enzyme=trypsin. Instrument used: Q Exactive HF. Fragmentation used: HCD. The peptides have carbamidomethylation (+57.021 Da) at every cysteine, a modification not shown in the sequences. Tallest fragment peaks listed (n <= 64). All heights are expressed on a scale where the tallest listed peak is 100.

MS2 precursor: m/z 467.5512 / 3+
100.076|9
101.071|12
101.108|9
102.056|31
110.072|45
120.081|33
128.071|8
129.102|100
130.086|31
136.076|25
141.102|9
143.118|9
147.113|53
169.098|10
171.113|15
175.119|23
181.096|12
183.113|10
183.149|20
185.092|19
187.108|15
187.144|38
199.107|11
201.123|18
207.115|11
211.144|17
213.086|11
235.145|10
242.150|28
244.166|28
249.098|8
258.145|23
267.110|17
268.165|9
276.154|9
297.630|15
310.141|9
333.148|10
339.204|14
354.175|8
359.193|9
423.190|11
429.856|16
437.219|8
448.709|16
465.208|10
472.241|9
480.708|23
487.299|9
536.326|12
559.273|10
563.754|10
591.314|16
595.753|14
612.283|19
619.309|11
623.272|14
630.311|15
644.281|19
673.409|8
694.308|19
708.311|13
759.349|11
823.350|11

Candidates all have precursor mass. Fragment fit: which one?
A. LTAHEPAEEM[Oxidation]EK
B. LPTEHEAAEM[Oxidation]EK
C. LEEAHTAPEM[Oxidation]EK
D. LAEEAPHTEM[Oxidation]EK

It is B, LPTEHEAAEM[Oxidation]EK. Counting the matched b and y ions gives 4 for A, 11 for B, 4 for C and 4 for D.

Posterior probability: 0.99
Peak annotations: 101.108 = K immonium, 102.056 = E immonium, 110.072 = H immonium, 129.102 = y1-H2O, 130.086 = y1-NH3, 147.113 = y1, 183.149 = a2, 211.144 = b2, 258.145 = y2-H2O, 276.154 = y2, 354.175 = b6 2+, 359.193 = y3-CH4SO, 423.190 = y3, 429.856 = y11 3+, 448.709 = y8-CH4SO 2+, 465.208 = internal PTEH, 480.708 = y8 2+, 559.273 = y5-CH4SO, 563.754 = y10-CH4SO 2+, 595.753 = y10 2+, 612.283 = y11-CH4SO 2+, 623.272 = y5, 630.311 = y6-CH4SO, 644.281 = y11 2+, 694.308 = y6, 759.349 = y7-CH4SO, 823.350 = y7